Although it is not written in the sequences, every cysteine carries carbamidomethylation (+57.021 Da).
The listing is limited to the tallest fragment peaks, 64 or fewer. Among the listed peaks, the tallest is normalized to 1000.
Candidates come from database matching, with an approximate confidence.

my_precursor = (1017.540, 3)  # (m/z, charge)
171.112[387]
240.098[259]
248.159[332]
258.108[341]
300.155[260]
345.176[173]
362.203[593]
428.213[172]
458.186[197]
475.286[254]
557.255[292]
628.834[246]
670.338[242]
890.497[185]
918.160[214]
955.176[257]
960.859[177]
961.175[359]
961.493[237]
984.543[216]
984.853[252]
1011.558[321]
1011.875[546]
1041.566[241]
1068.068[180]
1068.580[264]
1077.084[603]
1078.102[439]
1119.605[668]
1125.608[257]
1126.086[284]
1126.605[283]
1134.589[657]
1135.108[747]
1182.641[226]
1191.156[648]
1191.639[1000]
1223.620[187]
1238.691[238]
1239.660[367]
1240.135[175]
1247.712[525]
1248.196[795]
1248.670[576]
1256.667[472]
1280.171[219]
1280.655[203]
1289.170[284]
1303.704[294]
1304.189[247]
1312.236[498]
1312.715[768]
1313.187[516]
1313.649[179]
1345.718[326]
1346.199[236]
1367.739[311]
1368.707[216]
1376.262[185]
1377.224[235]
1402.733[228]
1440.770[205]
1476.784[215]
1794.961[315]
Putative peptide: VAEQELLDASERVQLLHTQNTSLINTK [very high]
Modified residues: none; Calculated monoisotopic mass: 3049.6044 Da; Intensity explained: 49%; Backbone bonds with an ion: 14 of 26; Order not shown by the fragments: V1-A2, S10-L16, T18-Q19, N20-L23, T26-K27
Peak assignments: 1119.605 = y10, 1134.589 = y20++, 1191.156 = y21++, 1077.084 = y19++, 362.203 = y3, 1011.875 = p-NH3+++, 1256.667 = y11, 171.112 = b2, 258.108 = internal-EQ, 248.159 = y2, 1794.961 = b16, 1367.739 = y24-NH3++, 1303.704 = y23-NH3++, 557.255 = b5, 1126.086 = y20-NH3++, 1068.580 = y19-NH3++, 300.155 = b3, 240.098 = internal-EQ-H2O, 1125.608 = y20-H2O++, 475.286 = y4, 628.834 = y11++, 670.338 = b6, 1041.566 = y18++, 1238.691 = y22-H2O++, 1182.641 = y21-NH3++, 1280.171 = b23-NH3++, 1440.770 = y25++, 458.186 = internal-AEQE, 1223.620 = b22-NH3++, 890.497 = y8, 1068.068 = y19-H2O++, 345.176 = y3-NH3, 428.213 = b4

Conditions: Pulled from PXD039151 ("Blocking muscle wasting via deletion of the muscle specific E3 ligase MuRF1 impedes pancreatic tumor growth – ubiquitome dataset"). The sample was taken from Mus musculus. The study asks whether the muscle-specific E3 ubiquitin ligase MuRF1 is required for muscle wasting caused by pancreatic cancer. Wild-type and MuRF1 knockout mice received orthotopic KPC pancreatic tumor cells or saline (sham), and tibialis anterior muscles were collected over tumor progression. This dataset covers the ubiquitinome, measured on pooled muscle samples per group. Sample details: material: tibialis anterior muscle (pooled); extract: diGly (K-ε-GG) ubiquitin remnant peptide enrichment. Peptides were generated by digestion with trypsin. MS2 spectra: HCD, acquired on Orbitrap Fusion Lumos.